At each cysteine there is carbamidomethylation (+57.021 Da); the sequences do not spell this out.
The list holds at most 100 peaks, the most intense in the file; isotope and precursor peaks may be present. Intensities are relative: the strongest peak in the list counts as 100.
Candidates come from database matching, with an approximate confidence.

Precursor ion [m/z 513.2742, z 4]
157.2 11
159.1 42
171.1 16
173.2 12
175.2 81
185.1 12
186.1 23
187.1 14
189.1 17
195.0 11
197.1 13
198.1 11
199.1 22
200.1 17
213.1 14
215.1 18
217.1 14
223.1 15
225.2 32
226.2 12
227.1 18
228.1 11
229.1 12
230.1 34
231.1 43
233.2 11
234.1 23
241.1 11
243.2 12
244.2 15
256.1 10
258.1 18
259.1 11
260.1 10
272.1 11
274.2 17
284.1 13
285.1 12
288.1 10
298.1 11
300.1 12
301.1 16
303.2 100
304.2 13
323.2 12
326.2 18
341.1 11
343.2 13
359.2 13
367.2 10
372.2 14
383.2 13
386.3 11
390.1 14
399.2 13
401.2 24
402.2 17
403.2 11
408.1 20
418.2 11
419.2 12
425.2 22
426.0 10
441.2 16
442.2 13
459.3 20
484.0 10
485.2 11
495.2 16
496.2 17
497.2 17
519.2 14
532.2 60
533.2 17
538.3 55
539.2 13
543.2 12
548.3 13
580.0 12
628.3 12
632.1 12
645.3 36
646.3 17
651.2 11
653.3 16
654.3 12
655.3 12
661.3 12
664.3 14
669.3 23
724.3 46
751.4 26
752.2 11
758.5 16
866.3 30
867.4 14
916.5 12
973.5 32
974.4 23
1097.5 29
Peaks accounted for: 175.2 = y1+; 234.1 = a2+; 303.2 = y2+; 390.1 = b3+; 418.2 = y3+; 519.2 = b4+; 532.2 = y4+; 533.2 = y4+ iso1; 580.0 = y11++; 628.3 = y5-NH3+; 632.1 = b5+; 645.3 = y5+; 646.3 = y5+ iso1; 653.3 = y12++; 758.5 = y6+; 916.5 = y8+; 973.5 = y9+; 974.4 = y9+ iso1
Candidates, best first:
- CTQELLFGKGSALINDKR, 99%
Mods: only the fixed ones | Intensity explained: 27% | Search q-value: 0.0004 | Protein: Aspartate aminotransferase (aspC, P00509) | Position in protein: 77-94 | Precursor neutral mass: 2049.068 Da

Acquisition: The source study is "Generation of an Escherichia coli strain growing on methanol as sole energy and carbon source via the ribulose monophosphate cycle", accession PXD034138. The biological material was derived from Escherichia coli. The sample: material: cells. The digestion used trypsin. Instrument = Orbitrap Fusion Lumos. Fragment tolerance: 0.5 m/z.